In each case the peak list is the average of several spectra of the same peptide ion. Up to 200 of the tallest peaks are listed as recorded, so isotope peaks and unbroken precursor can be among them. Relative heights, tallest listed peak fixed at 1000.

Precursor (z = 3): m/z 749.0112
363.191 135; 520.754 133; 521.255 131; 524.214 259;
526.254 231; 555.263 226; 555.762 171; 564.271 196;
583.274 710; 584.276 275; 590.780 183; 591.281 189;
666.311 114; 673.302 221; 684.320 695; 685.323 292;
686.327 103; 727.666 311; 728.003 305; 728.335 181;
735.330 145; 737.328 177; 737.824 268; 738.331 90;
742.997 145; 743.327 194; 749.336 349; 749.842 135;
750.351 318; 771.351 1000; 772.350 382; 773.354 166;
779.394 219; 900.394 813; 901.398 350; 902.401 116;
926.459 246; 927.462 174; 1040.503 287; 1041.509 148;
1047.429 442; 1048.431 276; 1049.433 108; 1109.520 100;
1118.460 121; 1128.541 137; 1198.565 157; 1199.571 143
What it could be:
- IETLHNAFNSAM[+15.9949]ESTGYTSR [very strong, 99%]
Formula: C94H145N27O35S
Bond coverage: 11 of 19
Order not fixed by the main ion series: I1-A7, T18-R20
Labelled peaks:
363.191,y3
520.754,b9++
521.255,b9++ isotope
524.214,y9++
526.254,y4
555.263,b10-H2O++
555.762,b10-H2O++ isotope
564.271,b10++
583.274,y5
584.276,y5 isotope
590.780,b11-H2O++
591.281,b11-NH3++
666.311,y6-H2O
673.302,b12++
684.320,y6
685.323,y6 isotope
686.327,y6 2nd isotope
727.666,precursor-CH4SO+++
728.003,precursor-CH4SO+++ isotope
728.335,precursor-CH4SO+++ 2nd isotope
737.824,b13++
738.331,b13++ isotope
742.997,precursor-H2O+++
743.327,precursor-H2O+++ isotope
771.351,y7
772.350,y7 isotope
773.354,y7 2nd isotope
779.394,b7
900.394,y8
901.398,y8 isotope
902.401,y8 2nd isotope
926.459,b8
927.462,b8 isotope
1040.503,b9
1041.509,b9 isotope
1047.429,y9
1048.431,y9 isotope
1049.433,y9 2nd isotope
1109.520,b10-H2O
1118.460,y10
1198.565,b11
1199.571,b11 isotope

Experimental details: Biological source: Zea mays. Fragment ions were generated by CID.